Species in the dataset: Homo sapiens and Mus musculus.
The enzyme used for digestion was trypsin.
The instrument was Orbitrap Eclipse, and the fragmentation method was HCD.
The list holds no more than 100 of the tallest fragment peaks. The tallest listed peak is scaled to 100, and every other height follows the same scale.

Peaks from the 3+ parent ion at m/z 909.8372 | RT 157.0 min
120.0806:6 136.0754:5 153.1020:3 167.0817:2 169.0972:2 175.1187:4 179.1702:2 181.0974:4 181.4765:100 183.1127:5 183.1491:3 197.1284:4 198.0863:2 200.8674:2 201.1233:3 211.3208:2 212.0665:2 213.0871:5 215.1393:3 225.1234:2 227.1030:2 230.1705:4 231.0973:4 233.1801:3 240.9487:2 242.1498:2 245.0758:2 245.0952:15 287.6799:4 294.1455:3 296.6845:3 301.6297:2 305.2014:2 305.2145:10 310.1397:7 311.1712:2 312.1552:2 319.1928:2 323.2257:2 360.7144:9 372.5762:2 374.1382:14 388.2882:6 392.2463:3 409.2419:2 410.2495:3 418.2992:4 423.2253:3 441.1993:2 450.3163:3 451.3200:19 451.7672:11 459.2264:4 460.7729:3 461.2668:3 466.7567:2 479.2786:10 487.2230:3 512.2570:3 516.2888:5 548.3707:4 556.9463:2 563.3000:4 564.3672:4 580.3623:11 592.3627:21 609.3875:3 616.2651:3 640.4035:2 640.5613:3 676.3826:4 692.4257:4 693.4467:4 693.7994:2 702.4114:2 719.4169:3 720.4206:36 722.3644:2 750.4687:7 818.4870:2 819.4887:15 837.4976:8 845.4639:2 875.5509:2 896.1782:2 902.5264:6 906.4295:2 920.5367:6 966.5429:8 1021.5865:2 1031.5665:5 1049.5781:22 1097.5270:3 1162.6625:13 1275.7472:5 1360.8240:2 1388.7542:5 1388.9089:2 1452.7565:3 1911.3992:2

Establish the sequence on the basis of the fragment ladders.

The 3+ precursor at m/z 909.8372 corresponds to a neutral mass of 2726.490 Da.

y fragments, read from the C-terminus, starting with one water and one proton (19.018):
y1 451.3200: +432.3022 = K(+304.21)
y2 580.3623: +129.0423 = E
y3 693.4467: +113.0844 = L/I
y4 750.4687: +57.0220 = G
y5 837.4976: +87.0289 = S
y6 966.5429: +129.0453 = E
y(n) 1452.7565: +486.2136 = an open gap
From: last y ion; to: whole peptide (MH+); difference: 1274.74 = an open gap

b ladder as read from the N-terminus, with a proton (1.007) as the base:
b1 392.2463: +391.2390 = S with the terminal +304.21
b2 479.2786: +87.0323 = S
b3 592.3627: +113.0841 = L/I
b4 720.4206: +128.0579 = Q
b5 819.4887: +99.0681 = V
b6 920.5367: +101.0480 = T
b7 1049.5781: +129.0414 = E
b8 1162.6625: +113.0844 = L/I
b9 1275.7472: +113.0847 = L/I

Putting the steps together: [TMTpro]-SSLQVTELL<486.2136>ESGLEK[TMTpro]. This is not a full sequence. L stands for leucine or isoleucine, which have the same mass.

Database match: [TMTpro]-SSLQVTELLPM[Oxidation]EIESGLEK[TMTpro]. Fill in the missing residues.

- PM[Oxidation]EI: calculated 486.215, observed 486.2136
Peptide mass: 2726.491 Da (calculated).

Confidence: high, 99%
Assigned peaks: whole tag at 305.2145 | internal PM[Oxidation]E at 374.1382 | b1 at 392.2463 | y5-H2O++ at 410.2495 | y1 at 451.3200 | b2-H2O at 461.2668 | b2 at 479.2786 | internal LPM[Oxidation]E at 487.2230 | a3 at 564.3672 | y2 at 580.3623 | b3 at 592.3627 | internal PM[Oxidation]EIE at 616.2651 | a4 at 692.4257 | y3 at 693.4467 | b4-H2O at 702.4114 | b4 at 720.4206 | y4 at 750.4687 | b5 at 819.4887 | y5 at 837.4976 | b6-H2O at 902.5264 | b6 at 920.5367 | y6 at 966.5429 | a7 at 1021.5865 | b7-H2O at 1031.5665 | b7 at 1049.5781 | b8 at 1162.6625 | b9 at 1275.7472 | y10-CH4SO at 1388.7542 | y10 at 1452.7565